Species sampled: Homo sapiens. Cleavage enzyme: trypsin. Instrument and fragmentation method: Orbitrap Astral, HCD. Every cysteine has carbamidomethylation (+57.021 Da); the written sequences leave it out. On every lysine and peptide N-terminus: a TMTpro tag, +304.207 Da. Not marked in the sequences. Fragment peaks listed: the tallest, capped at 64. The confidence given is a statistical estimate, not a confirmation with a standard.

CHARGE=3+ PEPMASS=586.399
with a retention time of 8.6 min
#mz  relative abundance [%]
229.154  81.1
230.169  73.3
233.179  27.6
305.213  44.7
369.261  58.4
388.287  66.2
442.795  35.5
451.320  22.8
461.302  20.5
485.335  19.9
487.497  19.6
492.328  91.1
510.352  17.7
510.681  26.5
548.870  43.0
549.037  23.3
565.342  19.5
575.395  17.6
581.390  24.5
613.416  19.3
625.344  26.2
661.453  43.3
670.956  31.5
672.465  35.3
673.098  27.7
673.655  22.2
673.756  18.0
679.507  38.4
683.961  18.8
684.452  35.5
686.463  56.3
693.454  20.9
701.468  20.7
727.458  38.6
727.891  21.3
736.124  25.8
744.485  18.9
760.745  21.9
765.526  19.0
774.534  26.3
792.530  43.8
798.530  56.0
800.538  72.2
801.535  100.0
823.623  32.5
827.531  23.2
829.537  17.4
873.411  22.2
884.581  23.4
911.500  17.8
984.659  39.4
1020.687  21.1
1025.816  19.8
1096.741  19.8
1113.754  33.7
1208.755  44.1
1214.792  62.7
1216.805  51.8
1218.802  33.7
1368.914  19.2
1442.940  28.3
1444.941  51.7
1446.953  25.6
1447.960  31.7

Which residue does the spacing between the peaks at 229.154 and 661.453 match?
The gap is 432.299, which matches lysine (K) with a TMTpro tag, residue mass 432.302.

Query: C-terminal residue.
L/I (leucine or isoleucine).

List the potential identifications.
{"KFVIKPI": "90%"}

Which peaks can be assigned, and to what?
b3++ at 492.328; y2 at 229.154; b1++ at 369.261; whole tag at 305.213; int FVIK at 792.530; y3 at 661.453; b4++ at 548.870; b2++ at 442.795; y4 at 774.534; b2 at 884.581; y6 at 1020.687; b4 at 1096.741

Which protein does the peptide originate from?
Moesin (MSN, P26038), residues 254 to 260 (not unique: other genes encoding it, 2).

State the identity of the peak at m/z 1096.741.
mz=1096.741; ion=b4; description=the first 4 residues (KFVI), charge 1+